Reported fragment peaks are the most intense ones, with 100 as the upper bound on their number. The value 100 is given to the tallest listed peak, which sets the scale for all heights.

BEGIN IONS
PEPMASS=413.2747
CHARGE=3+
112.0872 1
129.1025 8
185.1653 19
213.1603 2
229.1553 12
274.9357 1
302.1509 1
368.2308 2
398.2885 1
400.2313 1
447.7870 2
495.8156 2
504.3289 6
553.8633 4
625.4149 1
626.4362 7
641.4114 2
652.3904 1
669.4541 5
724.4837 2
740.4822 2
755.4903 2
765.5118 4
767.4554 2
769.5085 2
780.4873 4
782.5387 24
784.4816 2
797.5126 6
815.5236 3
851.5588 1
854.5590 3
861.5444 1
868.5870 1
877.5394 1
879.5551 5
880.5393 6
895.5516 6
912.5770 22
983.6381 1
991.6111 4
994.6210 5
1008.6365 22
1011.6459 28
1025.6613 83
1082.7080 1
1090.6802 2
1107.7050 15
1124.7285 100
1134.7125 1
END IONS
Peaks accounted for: 229.16: y2, 626.44: y5, 782.54: y6, 1025.66: y8, 1124.73: y9, 213.16: b2, 553.86: b9^2, 368.23: y3-NH3, 765.51: y6-NH3, 879.56: y7-H2O, 880.54: y7-NH3, 1008.64: y8-NH3, 504.33: y8-H2O^2, 1107.71: y9-NH3, 185.17: a2, 398.29: RLK internal, 400.23: KDR internal, 112.09: Imm-R-NH3
Candidates, best first:
#1 IVKDRLKRPL | 0.99
Chemical formula: C56H104N18O13 | Intensity explained: 72% | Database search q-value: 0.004 | From protein: Probable aconitate hydratase, mitochondrial (aco-2, P34455) | Residues: 51-60 | Termini: one end was not made by the enzyme

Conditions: Sample from Caenorhabditis elegans. The proteins had been digested by chymotrypsin.